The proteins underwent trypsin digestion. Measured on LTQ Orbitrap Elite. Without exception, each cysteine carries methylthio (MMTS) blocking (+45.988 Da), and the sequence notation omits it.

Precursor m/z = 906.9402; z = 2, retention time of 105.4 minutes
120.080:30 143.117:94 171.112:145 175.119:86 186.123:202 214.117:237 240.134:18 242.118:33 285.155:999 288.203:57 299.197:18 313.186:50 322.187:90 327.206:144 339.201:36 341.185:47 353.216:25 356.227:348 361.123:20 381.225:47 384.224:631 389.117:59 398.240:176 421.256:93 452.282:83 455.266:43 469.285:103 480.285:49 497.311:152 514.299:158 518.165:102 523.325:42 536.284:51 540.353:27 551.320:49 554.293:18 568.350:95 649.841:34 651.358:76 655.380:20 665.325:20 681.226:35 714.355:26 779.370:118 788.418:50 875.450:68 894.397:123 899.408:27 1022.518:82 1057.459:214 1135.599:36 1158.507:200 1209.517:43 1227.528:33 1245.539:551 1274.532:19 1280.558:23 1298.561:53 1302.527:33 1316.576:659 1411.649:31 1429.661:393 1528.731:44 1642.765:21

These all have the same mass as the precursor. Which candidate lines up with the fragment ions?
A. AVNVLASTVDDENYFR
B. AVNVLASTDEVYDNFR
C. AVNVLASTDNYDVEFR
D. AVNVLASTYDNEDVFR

Answer: D (AVNVLASTYDNEDVFR).

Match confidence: very strong
Identified fragments: b3 at 285.155; y11 at 1316.576; b4 at 384.224; y10 at 1245.539; y12 at 1429.661; a4 at 356.227; internal-VN at 214.117; y8 at 1057.459; internal-VN-CO at 186.123; y9 at 1158.507; internal-NVLA at 398.240; b5 at 497.311; b2 at 171.112; internal-NVL at 327.206; y7 at 894.397; y6 at 779.370; b6 at 568.350; a2 at 143.117; y3 at 421.256; y2 at 322.187; y1 at 175.119; y11-H2O at 1298.561; y4 at 536.284; internal-VNV at 313.186; b5-NH3 at 480.285; b6-NH3 at 551.320; y13 at 1528.731; y10-H2O at 1227.528; y12-H2O at 1411.649; imm(F) at 120.080; a6 at 540.353; y14 at 1642.765; y5 at 665.325; b7 at 655.380